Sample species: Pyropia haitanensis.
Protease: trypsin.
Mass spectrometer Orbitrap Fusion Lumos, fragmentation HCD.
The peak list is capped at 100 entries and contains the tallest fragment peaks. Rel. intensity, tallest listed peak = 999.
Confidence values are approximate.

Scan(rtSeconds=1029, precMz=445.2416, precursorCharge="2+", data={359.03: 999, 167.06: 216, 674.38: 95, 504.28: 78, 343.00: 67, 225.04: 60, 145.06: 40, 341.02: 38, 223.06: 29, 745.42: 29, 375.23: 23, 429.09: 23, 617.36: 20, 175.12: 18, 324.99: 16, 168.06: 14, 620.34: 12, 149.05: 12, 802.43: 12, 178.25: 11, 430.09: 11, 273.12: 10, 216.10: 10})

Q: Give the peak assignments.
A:
- 175.12: y1+ +R
- 375.23: y3+ +SL
- 504.28: y4+ +E
- 617.36: y5+ +I
- 674.38: y6+ +G
- 745.42: y7+ +A
- 802.43: y8+ +G
- 145.06: b2+ +SG
- 216.10: b3+ +A
- 273.12: b4+ +G

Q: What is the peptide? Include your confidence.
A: SGAGIESLR, very strong, 99%